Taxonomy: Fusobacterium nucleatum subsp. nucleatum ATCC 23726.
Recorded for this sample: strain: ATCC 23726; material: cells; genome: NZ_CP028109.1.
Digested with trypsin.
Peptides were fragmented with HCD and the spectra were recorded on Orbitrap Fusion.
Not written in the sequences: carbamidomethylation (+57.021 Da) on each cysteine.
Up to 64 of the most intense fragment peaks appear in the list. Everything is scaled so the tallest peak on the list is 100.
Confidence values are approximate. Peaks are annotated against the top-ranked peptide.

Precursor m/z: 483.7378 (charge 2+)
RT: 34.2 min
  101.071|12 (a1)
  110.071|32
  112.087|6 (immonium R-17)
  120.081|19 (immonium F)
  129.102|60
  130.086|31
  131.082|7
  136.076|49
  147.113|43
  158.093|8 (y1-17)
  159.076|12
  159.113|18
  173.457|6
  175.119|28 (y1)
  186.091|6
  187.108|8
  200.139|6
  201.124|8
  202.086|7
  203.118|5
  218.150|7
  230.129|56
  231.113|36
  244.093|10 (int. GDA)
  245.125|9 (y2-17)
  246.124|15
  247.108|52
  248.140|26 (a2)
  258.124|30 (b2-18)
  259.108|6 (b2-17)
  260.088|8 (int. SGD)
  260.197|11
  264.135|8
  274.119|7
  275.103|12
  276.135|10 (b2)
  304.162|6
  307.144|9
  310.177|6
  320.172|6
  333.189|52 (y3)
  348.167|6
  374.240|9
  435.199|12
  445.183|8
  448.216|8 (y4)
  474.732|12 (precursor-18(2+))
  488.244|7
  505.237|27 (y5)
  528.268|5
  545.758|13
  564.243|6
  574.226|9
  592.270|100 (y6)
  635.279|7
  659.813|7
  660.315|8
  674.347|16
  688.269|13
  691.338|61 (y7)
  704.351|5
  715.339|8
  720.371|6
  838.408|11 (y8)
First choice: QFVSGDASR [0.99]
Formula: C40H63N13O15; Precursor error: +4.5 ppm; Matched intensity: 40%; Bond coverage: 7 of 8; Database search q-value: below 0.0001; Protein: AlwI restriction endonuclease (HMPREF0397_1779, D5REZ4); Residues: 62-70; Organism: Fusobacterium nucleatum; Precursor neutral mass: 965.461 Da